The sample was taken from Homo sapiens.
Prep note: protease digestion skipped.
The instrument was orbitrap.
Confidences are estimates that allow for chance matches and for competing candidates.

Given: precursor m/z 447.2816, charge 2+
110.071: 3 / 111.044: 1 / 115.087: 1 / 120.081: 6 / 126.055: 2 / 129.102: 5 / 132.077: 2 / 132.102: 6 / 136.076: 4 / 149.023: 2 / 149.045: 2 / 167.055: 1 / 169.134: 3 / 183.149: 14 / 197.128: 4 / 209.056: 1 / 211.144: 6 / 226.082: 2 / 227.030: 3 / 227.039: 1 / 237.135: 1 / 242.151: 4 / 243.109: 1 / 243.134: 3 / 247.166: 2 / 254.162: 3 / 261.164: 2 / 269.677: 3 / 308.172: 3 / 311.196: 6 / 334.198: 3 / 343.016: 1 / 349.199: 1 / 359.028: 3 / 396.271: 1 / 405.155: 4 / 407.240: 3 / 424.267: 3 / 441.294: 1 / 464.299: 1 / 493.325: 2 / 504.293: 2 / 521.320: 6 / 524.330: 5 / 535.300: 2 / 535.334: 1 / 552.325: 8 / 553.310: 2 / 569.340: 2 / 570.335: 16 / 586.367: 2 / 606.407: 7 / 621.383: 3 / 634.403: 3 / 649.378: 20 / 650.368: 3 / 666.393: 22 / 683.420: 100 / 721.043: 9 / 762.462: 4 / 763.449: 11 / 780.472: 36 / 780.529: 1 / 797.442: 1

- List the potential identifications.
    LPPRAVQI (confidence 99%)

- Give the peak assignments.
  y1: 132.102
a2: 183.149
b2: 211.144
y2-H2O: 242.151
y2-NH3: 243.134
int. PR: 254.162
int. PRAV: 424.267
b4: 464.299
int. PPRAV: 521.320
b5: 535.334
int. PRAVQ: 552.325
y5-NH3: 569.340
y5: 586.367
a6: 606.407
b6: 634.403
int. PPRAVQ: 649.378
y6-NH3: 666.393
y6: 683.420
b7: 762.462
y7-NH3: 763.449
y7: 780.472

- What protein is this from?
  ER degradation-enhancing alpha-mannosidase-like protein 3 (EDEM3, Q9BZQ6), residues 645 to 652.